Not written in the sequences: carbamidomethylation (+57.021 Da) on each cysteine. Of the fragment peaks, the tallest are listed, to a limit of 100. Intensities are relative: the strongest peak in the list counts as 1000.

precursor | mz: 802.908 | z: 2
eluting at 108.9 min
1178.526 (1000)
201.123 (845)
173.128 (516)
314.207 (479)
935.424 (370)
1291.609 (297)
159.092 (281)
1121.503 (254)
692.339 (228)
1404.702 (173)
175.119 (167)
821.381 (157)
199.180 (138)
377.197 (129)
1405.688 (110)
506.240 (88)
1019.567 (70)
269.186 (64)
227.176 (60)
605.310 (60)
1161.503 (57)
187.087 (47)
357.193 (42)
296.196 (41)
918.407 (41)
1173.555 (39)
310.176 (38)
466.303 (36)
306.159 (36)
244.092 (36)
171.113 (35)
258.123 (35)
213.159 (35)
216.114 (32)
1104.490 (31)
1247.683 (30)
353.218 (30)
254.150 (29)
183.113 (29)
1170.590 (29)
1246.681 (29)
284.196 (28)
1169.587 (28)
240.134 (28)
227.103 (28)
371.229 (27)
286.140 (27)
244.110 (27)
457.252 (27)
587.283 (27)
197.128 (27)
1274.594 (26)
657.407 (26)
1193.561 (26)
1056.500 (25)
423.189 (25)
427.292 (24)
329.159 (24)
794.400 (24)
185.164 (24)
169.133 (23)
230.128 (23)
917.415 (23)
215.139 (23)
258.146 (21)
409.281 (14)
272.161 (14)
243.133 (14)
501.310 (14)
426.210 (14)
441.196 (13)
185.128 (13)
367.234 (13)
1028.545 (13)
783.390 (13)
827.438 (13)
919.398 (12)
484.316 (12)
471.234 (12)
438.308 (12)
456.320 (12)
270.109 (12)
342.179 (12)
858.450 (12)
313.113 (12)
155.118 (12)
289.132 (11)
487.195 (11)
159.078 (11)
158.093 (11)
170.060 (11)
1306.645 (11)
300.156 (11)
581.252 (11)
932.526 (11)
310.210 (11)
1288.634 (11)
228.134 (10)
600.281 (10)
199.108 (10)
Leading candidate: TVLLGWNESVEAMR (firm)
Explained intensity: 81%; Species: Ruegeria pomeroyi
Peak annotations: 158.093 y(1)-NH3, 159.092 immonium W, 171.113 int(LG), 173.128 a(2), 175.119 y(1), 183.113 b(2)-H2O, 185.164 int(VL-CO), 199.180 int(LL-CO), 201.123 b(2), 213.159 int(VL), 216.114 int(GW-CO), 227.176 int(LL), 244.092 int(NE), 244.110 int(GW), 284.196 int(LLG), 289.132 y(2)-NH3, 296.196 b(3)-H2O, 300.156 int(VEA), 306.159 y(2), 314.207 b(3), 357.193 int(LGW), 377.197 y(3), 409.281 b(4)-H2O, 427.292 b(4), 456.320 a(5), 466.303 b(5)-H2O, 471.234 int(LGWN), 484.316 b(5), 487.195 int(GWNE), 506.240 y(4), 581.252 y(10)-NH3++, 605.310 y(5), 692.339 y(6), 794.400 precursor-NH3++, 821.381 y(7), 917.415 y(8)-H2O, 935.424 y(8), 1121.503 y(9), 1161.503 y(10)-NH3, 1178.526 y(10), 1274.594 y(11)-NH3, 1291.609 y(11), 1404.702 y(12)

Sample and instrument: Organisms in this study: Alteromonas macleodii and Ruegeria pomeroyi DSS-3. Sample conditions: strain: DSS-3; material: cells; medium: acetate. The digesting enzyme was trypsin. Acquisition was done on Orbitrap Fusion.